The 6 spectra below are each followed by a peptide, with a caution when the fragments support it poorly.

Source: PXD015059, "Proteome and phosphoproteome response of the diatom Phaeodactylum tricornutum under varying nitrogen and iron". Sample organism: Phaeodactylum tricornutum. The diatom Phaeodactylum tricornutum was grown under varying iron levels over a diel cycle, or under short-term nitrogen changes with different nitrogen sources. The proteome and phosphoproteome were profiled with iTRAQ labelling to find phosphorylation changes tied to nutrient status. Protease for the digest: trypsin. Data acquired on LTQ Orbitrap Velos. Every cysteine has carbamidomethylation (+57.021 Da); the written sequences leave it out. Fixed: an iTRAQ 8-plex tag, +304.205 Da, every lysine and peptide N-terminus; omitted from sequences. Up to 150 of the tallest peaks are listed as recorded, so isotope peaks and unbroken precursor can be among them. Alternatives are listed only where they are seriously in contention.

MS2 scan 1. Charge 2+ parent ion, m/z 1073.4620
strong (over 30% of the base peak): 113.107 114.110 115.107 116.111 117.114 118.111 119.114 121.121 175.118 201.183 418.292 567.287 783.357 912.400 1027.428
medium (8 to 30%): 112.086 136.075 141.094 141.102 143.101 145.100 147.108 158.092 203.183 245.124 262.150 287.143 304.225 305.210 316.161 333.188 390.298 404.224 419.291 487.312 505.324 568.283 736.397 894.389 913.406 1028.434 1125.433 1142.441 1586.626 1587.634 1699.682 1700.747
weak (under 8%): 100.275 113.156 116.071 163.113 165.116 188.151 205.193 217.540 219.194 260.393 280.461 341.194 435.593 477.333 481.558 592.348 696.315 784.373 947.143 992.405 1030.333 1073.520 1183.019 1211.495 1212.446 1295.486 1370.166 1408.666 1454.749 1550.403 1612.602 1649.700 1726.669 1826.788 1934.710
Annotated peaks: 175.118 is y(1) +R; 262.150 is y(2) +S; 333.188 is y(3) +A; 404.224 is y(4) +A; 567.287 is y(5) +Y; 783.357 is y(7) +SE; 912.400 is y(8) +E; 1027.428 is y(9) +D; 1142.441 is y(10) +D; 418.292 is b(1) +L; 505.324 is b(2) +S; 592.348 is b(3) +S; 158.092 is y(1)-17; 245.124 is y(2)-17; 316.161 is y(3)-17; 894.389 is y(8)-18; 1125.433 is y(10)-17; 487.312 is b(2)-18; 390.298 is a(1); 477.333 is a(2); 112.086 is immonium R-17; 136.075 is immonium Y; 305.210 is intact tag; 113.107 is tag reporter; 114.110 is tag reporter; 115.107 is tag reporter; 116.111 is tag reporter; 117.114 is tag reporter; 118.111 is tag reporter; 119.114 is tag reporter; 121.121 is tag reporter; 913.406 is y(8) isotope; 1028.434 is y(9) isotope
Best match: LSSGSTS[Phospho]DDESEYAASR, probability 60% or LSSGST[Phospho]SDDESEYAASR, probability 20% or LSSGS[Phospho]TSDDESEYAASR, probability 10%
Protein's organism: Phaeodactylum tricornutum

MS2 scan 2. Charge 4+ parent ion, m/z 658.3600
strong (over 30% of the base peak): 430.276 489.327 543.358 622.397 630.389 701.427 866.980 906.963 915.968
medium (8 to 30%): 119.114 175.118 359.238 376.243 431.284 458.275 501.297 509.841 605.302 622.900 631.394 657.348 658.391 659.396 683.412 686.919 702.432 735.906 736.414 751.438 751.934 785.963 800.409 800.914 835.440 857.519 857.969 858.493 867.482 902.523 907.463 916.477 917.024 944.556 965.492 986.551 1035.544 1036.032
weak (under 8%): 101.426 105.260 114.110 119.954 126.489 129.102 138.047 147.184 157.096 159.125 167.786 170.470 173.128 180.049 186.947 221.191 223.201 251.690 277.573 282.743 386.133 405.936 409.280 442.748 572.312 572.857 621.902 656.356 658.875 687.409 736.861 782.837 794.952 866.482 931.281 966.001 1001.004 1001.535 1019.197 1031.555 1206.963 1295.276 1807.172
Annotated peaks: 175.118 is y(1) +R; 359.238 is y(3) +AI; 430.276 is y(4) +A; 543.358 is y(5) +I; 630.389 is y(6) +S; 701.427 is y(7) +A; 857.519 is y(9) +GV; 944.556 is y(10) +S; 376.243 is b(1) +A; 489.327 is b(2) +L; 509.841 is b(4)^2 +PK; 735.906 is b(8)^2; 915.968 is b(12)^2; 965.492 is b(13)^2 +V; 1001.004 is b(14)^2 +A; 683.412 is y(7)-18; 572.312 is y(12)-17^2; 572.857 is b(6)-98^2; 622.397 is b(7)-98^2; 686.919 is b(8)-98^2; 751.438 is b(9)-98^2; 794.952 is b(10)-98^2; 835.440 is b(10)-17^2; 866.980 is b(12)-98^2; 906.963 is b(12)-18^2; 1035.544 is b(15)-18^2; 1036.032 is b(15)-17^2; 129.102 is int(GV-28); 157.096 is int(GV); 114.110 is tag reporter; 119.114 is tag reporter; 622.900 is b(7)-98^2 isotope; 631.394 is y(6) isotope; 702.432 is y(7) isotope; 736.414 is b(8)^2 isotope; 751.934 is b(9)-98^2 isotope; 867.482 is b(12)-98^2 isotope; 907.463 is b(12)-18^2 isotope; 916.477 is b(12)^2 isotope; 966.001 is b(13)^2 isotope
Best match: ALPKGS[Phospho]VEESSGVASIAAIR, probability 99%
Backbone bonds with an ion: 13 of 19; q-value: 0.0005; Protein's organism: Phaeodactylum tricornutum; Order not shown by the fragments: P3-K4, G5-E8, E9-S10, A18-I19

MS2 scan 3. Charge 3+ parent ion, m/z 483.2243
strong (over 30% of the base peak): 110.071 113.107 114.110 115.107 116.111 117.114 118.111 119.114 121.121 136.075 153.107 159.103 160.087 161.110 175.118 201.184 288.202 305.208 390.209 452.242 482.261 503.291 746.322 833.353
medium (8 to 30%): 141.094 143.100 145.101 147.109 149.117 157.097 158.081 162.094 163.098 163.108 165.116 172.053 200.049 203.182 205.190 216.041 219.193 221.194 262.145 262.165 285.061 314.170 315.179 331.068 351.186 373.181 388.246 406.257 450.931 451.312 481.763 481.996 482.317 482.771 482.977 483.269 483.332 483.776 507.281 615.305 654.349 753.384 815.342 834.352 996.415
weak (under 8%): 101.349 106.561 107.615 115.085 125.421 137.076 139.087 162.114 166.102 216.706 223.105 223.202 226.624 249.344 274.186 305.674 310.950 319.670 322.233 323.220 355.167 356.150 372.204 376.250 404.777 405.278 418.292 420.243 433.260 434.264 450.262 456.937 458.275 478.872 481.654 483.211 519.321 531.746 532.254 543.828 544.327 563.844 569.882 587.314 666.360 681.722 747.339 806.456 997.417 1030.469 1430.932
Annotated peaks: 175.118 is y(1) +R; 262.145 is y(2) +S; 390.209 is y(3) +Q; 503.291 is y(4) +I; 746.322 is y(5) +Y[Phospho]; 833.353 is y(6) +S; 996.415 is y(7) +Y; 452.242 is b(1) +M[Oxidation]; 615.305 is b(2) +Y; 373.181 is y(3)-17; 815.342 is y(6)-18; 587.314 is a(2); 136.075 is immonium Y; 216.041 is immonium Y(ph); 113.107 is tag reporter; 114.110 is tag reporter; 115.107 is tag reporter; 116.111 is tag reporter; 117.114 is tag reporter; 118.111 is tag reporter; 119.114 is tag reporter; 121.121 is tag reporter; 834.352 is y(6) isotope; 997.417 is y(7) isotope
Best match: M[Oxidation]YSY[Phospho]IQSR, probability 98%
Backbone bonds with an ion: 7 of 7; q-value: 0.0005; Protein's organism: Phaeodactylum tricornutum; Order not shown by the fragments: none

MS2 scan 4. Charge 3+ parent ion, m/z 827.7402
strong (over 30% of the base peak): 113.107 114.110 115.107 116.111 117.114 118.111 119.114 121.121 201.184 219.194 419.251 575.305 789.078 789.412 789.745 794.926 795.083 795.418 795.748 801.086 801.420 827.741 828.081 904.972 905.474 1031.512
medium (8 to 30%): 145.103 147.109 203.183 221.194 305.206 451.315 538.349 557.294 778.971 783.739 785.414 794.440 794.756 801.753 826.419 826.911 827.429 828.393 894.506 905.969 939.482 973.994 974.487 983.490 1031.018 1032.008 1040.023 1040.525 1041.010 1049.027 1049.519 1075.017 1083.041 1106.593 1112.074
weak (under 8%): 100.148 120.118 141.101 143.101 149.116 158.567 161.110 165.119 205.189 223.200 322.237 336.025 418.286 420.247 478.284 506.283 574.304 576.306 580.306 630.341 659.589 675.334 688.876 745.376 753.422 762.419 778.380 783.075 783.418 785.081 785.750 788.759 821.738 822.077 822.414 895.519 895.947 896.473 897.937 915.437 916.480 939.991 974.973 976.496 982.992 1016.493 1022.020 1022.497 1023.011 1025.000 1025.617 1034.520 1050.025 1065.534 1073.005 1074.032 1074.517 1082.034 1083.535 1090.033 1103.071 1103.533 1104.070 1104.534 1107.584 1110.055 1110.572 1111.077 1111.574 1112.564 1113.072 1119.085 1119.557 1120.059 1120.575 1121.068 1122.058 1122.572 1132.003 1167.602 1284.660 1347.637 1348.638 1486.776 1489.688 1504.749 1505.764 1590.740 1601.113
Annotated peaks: 451.315 is y(1) +K; 538.349 is y(2) +S; 894.506 is y(5) +ENL; 1106.593 is y(7) +PD; 688.876 is y(9)^2 +NR; 762.419 is y(10)^2 +F; 904.972 is y(13)^2 +PST; 419.251 is b(1) +N; 506.283 is b(2) +S; 1505.764 is y(10)-18; 896.473 is y(13)-17^2; 939.482 is y(14)-98^2; 982.992 is y(15)-98^2; 575.305 is b(3)-98; 745.376 is b(11)-98^2; 478.284 is a(2); 795.083 is precursor-98^3; 821.738 is precursor-18^3; 827.741 is precursor^3; 113.107 is tag reporter; 114.110 is tag reporter; 115.107 is tag reporter; 116.111 is tag reporter; 117.114 is tag reporter; 118.111 is tag reporter; 119.114 is tag reporter; 120.118 is tag reporter; 121.121 is tag reporter; 576.306 is b(3)-98 isotope; 795.418 is precursor-98^3 isotope; 795.748 is precursor-98^3 2nd isotope; 822.077 is precursor-18^3 isotope; 822.414 is precursor-18^3 2nd isotope; 828.081 is precursor^3 isotope; 905.474 is y(13)^2 isotope; 905.969 is y(13)^2 2nd isotope; 939.991 is y(14)-98^2 isotope; 983.490 is y(15)-98^2 isotope
Best match: NSS[Phospho]PSTFNRPDENLSK, probability 98%
Backbone bonds with an ion: 9 of 15; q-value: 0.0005; Protein's organism: Phaeodactylum tricornutum; Order not shown by the fragments: P4-T6, N8-R9, P10-D11, E12-L14

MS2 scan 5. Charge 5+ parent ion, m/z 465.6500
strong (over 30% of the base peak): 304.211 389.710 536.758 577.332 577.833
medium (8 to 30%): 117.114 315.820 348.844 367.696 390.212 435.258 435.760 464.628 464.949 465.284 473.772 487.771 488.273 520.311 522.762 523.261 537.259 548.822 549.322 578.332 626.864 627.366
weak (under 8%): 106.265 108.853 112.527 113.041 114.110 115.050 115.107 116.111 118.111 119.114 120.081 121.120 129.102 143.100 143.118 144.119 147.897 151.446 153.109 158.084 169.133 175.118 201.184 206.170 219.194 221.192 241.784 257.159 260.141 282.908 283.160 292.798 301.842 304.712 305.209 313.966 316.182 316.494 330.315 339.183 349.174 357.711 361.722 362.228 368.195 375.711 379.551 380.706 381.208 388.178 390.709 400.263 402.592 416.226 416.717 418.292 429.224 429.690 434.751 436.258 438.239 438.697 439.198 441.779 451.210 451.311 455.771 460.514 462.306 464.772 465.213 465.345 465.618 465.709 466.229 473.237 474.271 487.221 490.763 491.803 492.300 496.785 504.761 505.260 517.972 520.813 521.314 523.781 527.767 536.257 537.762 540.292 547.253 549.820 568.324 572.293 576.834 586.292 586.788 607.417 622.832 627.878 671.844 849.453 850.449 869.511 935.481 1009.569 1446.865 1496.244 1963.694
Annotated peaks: 175.118 is y(1) +R; 607.417 is y(2) +K; 304.211 is y(2)^2; 361.722 is y(3)^2 +D; 869.511 is y(4) +F; 435.258 is y(4)^2; 491.803 is y(5)^2 +L; 520.311 is y(6)^2 +G; 548.822 is y(7)^2 +G; 577.332 is y(8)^2 +G; 626.864 is y(9)^2 +V; 388.178 is b(3)^2 +M[Oxidation]RS[Phospho]; 438.697 is b(4)^2 +T; 487.221 is b(5)^2 +P; 536.758 is b(6)^2 +V; 586.292 is b(7)^2 +V; 568.324 is y(8)-18^2; 339.183 is b(3)-98^2; 389.710 is b(4)-98^2; 429.690 is b(4)-18^2; 438.239 is b(5)-98^2; 487.771 is b(6)-98^2; 622.832 is b(10)-98^2; 115.050 is int(GG); 305.209 is intact tag; 114.110 is tag reporter; 115.107 is tag reporter; 116.111 is tag reporter; 117.114 is tag reporter; 118.111 is tag reporter; 119.114 is tag reporter; 121.120 is tag reporter; 304.712 is y(2)^2 isotope; 390.212 is b(4)-98^2 isotope; 435.760 is y(4)^2 isotope; 436.258 is y(4)^2 2nd isotope; 439.198 is b(4)^2 isotope; 488.273 is b(6)-98^2 isotope; 492.300 is y(5)^2 isotope; 520.813 is y(6)^2 isotope; 521.314 is y(6)^2 2nd isotope; 537.259 is b(6)^2 isotope; 537.762 is b(6)^2 2nd isotope; 549.322 is y(7)^2 isotope; 549.820 is y(7)^2 2nd isotope; 577.833 is y(8)^2 isotope; 578.332 is y(8)^2 2nd isotope; 586.788 is b(7)^2 isotope; 627.366 is y(9)^2 isotope
Best match: M[Oxidation]RS[Phospho]TPVVGGGLFDKR, probability 65% or M[Oxidation]RST[Phospho]PVVGGGLFDKR, probability 35%
Protein's organism: Phaeodactylum tricornutum

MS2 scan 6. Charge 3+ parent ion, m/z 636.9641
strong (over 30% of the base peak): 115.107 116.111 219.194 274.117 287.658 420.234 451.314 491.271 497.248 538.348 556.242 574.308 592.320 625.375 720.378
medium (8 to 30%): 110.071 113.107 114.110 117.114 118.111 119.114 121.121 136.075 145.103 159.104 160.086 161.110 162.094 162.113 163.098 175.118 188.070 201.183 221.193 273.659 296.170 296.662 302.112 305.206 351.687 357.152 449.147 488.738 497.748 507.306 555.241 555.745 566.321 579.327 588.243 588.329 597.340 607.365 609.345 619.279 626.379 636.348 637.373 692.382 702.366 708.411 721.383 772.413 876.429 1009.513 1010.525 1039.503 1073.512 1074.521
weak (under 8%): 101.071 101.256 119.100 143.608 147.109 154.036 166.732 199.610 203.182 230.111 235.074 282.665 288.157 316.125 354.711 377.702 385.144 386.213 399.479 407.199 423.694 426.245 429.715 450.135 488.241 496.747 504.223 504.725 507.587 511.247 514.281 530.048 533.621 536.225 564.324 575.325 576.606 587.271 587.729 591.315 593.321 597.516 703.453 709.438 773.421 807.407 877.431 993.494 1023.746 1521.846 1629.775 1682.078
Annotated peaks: 451.314 is y(1) +K; 538.348 is y(2) +S; 625.375 is y(3) +S; 772.413 is y(4) +M[Oxidation]; 420.234 is b(1) +D; 491.271 is b(2) +A; 592.320 is b(3) +T; 720.378 is b(4) +Q; 807.407 is b(5) +S; 607.365 is y(3)-18; 708.411 is y(4)-64; 377.702 is y(4)-18^2; 574.308 is b(3)-18; 702.366 is b(4)-18; 876.429 is b(6)-98; 1039.503 is b(7)-98; 564.324 is a(3); 692.382 is a(4); 101.071 is immonium Q; 136.075 is immonium Y; 113.107 is tag reporter; 114.110 is tag reporter; 115.107 is tag reporter; 116.111 is tag reporter; 117.114 is tag reporter; 118.111 is tag reporter; 119.114 is tag reporter; 121.121 is tag reporter; 593.321 is b(3) isotope; 626.379 is y(3) isotope; 721.383 is b(4) isotope; 773.421 is y(4) isotope; 877.431 is b(6)-98 isotope
Best match: DATQSS[Phospho]YM[Oxidation]SSK, probability 90% or DATQS[Phospho]SYM[Oxidation]SSK, probability 5%
Backbone bonds with an ion: 9 of 10; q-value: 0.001; Protein's organism: Phaeodactylum tricornutum; Order not shown by the fragments: S6-Y7